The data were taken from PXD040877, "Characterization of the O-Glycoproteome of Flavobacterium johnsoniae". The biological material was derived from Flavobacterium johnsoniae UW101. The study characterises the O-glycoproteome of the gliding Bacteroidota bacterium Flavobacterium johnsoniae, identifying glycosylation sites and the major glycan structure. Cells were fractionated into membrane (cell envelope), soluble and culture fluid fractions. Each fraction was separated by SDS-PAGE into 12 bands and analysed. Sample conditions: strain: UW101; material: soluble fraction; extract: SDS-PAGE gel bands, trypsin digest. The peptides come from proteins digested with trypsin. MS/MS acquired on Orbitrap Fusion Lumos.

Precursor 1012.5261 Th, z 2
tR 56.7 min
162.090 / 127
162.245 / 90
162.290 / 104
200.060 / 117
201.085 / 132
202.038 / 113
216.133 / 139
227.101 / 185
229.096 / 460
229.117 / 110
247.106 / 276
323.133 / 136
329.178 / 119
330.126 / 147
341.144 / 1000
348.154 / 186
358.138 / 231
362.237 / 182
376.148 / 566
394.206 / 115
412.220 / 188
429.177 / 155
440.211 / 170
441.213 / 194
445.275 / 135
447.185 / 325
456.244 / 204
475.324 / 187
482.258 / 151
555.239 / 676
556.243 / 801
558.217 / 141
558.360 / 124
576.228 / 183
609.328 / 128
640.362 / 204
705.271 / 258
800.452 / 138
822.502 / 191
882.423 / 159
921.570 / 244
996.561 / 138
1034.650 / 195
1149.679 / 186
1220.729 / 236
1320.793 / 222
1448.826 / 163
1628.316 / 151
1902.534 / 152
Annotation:
- a1, 162.090
- EA internal, 201.085
- SK internal, 216.133
- b2-H2O, 229.096
- EV internal, 229.117
- b2, 247.106
- EAE internal, 330.126
- a3, 348.154
- b3-H2O, 358.138
- y3, 362.237
- b3, 376.148
- b4-H2O, 429.177
- b4, 447.185
- y4, 475.324
- b5-H2O, 558.217
- b5, 576.228
- b6, 705.271
- y7, 822.502
- y8, 921.570
- y9, 1034.650
- y10, 1149.679
- y11, 1220.729
- y13, 1448.826
Best match: [Acetyl]-FGEAEEVADLVSFLISKK
ID confidence: more likely than not
Observed mass: 2023.038 Da